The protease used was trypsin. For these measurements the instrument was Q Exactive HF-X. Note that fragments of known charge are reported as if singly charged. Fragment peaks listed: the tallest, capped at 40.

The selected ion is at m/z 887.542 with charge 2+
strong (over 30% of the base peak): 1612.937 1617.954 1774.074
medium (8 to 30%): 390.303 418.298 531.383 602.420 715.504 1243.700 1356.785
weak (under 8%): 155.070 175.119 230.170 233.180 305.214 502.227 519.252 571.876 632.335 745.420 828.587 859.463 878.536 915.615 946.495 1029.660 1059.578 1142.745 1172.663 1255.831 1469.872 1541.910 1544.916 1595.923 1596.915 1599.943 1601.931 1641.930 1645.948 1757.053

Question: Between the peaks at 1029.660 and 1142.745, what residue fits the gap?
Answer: Between the peaks lies a gap of 113.085, matching leucine or isoleucine (L/I), for which the residue mass is 113.084.

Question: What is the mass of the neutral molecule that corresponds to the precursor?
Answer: 1773.069 Da, found by subtracting 1.00728 from the m/z and multiplying the difference by 2.

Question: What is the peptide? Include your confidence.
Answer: [+304.2071]-ILALLSNLISQER
Certainty: firm, 99%

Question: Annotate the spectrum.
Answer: y1 at 175.119 | tag ion at 305.214 | a1 at 390.303 | b1 at 418.298 | y4-NH3 at 502.227 | y4 at 519.252 | b2 at 531.383 | b3 at 602.420 | y5 at 632.335 | b4 at 715.504 | y6 at 745.420 | b5 at 828.587 | y7 at 859.463 | precursor-H2O++ at 878.536 | b6 at 915.615 | y8 at 946.495 | b7 at 1029.660 | y9 at 1059.578 | b8 at 1142.745 | y10 at 1172.663 | y11 at 1243.700 | b9 at 1255.831 | y12 at 1356.785 | precursor at 1774.074

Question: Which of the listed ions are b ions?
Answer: b1, b2, b3, b4, b5, b6, b7, b8 and b9.

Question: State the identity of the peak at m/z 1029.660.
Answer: At m/z 1029.660 the ion is b7, which denotes the first 7 residues (ILALLSN), charge 1+.

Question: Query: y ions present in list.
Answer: y1, y4, y5, y6, y7, y8, y9, y10, y11 and y12.